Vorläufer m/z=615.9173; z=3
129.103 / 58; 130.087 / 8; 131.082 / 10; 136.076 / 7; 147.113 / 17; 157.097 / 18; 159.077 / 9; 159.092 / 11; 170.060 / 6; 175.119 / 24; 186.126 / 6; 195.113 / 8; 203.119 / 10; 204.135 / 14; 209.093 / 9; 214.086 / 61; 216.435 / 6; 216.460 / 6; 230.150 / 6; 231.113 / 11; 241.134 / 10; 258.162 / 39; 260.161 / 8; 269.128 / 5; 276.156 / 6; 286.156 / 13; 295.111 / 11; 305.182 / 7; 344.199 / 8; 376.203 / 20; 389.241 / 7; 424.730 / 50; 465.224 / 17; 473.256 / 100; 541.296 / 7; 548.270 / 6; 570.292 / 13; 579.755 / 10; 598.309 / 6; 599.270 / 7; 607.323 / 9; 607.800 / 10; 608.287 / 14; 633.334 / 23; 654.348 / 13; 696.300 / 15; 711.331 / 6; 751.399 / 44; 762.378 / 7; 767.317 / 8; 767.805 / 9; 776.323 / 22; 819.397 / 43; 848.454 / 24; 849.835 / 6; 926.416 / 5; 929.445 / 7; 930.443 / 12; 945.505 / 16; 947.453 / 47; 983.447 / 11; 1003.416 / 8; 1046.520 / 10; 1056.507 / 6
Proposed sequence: FM(ox)C(cam)PC(pam)HGSQYDQTGK (confidence 40%)
Observed mass: 1844.730 Da
Fragment assignments: 129.103 is y1-18, 130.087 is y1-17, 136.076 is imm. Y, 147.113 is y1, 204.135 is y2, 231.113 is b2-64, 295.111 is b2, 305.182 is y3, 548.270 is y5, 696.300 is y12^2, 711.331 is y6, 767.317 is y13-18^2, 767.805 is y13-17^2, 776.323 is y13^2, 849.835 is y14^2, 926.416 is y8, 983.447 is y9

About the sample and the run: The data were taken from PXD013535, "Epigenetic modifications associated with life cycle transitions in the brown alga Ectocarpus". organism=Ectocarpus siliculosus. Sample details: strain: Ec32; material: histones from isolated nuclei; extract: acid-extracted histones, SDS-PAGE gel band, protease digest. The protein sample was treated with trypsin for digestion. For these measurements the instrument was Q Exactive HF-X and fragmentation was done by HCD.